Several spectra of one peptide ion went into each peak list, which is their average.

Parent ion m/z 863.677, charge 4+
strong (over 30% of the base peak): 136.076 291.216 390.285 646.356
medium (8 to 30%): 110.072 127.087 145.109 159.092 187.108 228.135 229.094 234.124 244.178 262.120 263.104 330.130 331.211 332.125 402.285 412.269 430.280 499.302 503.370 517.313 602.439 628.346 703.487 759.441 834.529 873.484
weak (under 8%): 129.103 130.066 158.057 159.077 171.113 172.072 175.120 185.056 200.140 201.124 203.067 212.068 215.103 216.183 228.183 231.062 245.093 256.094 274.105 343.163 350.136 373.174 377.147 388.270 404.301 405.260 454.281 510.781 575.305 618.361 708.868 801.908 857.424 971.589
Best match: (itraq4)-VSVSEINFDSAVDDVQWC(cam)GNNHMTVLVK(itraq4) - near certain, 99%
PTMs: an iTRAQ 4-plex tag on the N-terminus, carbamidomethylation on C18 and an iTRAQ 4-plex tag on K28
Calculated monoisotopic mass: 3450.6792 Da
Intensity explained: 86%
Stretches of unproven order: F8-Q16, C18-N21
Interpreted peaks: 110.072 -> Imm-H | 145.109 -> whole tag | 159.077 -> int. SA | 159.092 -> Imm-W | 171.113 -> int. AV | 172.072 -> int. GN | 185.056 -> int. DS-H2O | 187.108 -> int. SV | 200.140 -> int. IN-CO | 201.124 -> int. TV | 203.067 -> int. DS | 215.103 -> int. VD | 216.183 -> a1 | 228.135 -> int. IN | 229.094 -> int. NN | 231.062 -> int. DD | 234.124 -> int. NF-CO | 244.178 -> b1 | 256.094 -> int. DSA-H2O | 262.120 -> int. NF | 263.104 -> int. FD | 274.105 -> int. DSA | 291.216 -> y1 | 330.130 -> int. VDD | 331.211 -> b2 | 332.125 -> int. FDS-H2O | 343.163 -> int. DVQ | 350.136 -> int. FDS | 373.174 -> int. DSAV | 377.147 -> int. NFD | 390.285 -> y2 | 402.285 -> a3 | 412.269 -> b3-H2O | 430.280 -> b3 | 499.302 -> b4-H2O | 503.370 -> y3 | 517.313 -> b4 | 602.439 -> y4 | 618.361 -> a5 | 628.346 -> b5-H2O | 646.356 -> b5 | 703.487 -> y5 | 708.868 -> y11++ | 759.441 -> b6 | 801.908 -> y12++ | 834.529 -> y6 | 857.424 -> y13-NH3++ | 873.484 -> b7 | 971.589 -> y7

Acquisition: The sample is from Plasmodium falciparum. The data were collected using HCD fragmentation.